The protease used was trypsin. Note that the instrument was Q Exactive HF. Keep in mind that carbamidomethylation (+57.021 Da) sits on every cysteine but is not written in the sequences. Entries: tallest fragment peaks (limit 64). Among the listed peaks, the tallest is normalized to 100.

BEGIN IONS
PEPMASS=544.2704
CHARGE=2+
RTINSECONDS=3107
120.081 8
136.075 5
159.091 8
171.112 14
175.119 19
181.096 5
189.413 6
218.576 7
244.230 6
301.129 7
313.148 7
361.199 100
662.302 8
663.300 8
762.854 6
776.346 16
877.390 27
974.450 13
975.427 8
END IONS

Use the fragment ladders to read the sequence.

Precursor m/z 544.2704 at 2+ works out to 1086.526 Da neutral mass.

y series, C-terminal end first, starting from the mass of water plus a proton (19.018):
y1 175.119: +156.101 = R
y2 361.199: +186.080 = W
y4 662.302: +301.103 = a mass that would fit D + W
y5 776.346: +114.044 = N
y6 877.390: +101.044 = T
y7 974.450: +97.060 = P
The last y ion falls 113.08 short of MH+, which corresponds to L/I

From these steps alone: LPTN{301.103}WR. Read L as L or I.

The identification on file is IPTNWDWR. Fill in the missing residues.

301.103 = WD (calculated 301.106)
Calculated mass 1086.525 Da; observed 1086.526 Da.

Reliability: confident, 99%
What each peak is:
* 159.091 = imm. W
* 175.119 = y1
* 301.129 = NW internal
* 313.148 = PTN internal
* 361.199 = y2
* 662.302 = y4
* 776.346 = y5
* 877.390 = y6
* 974.450 = y7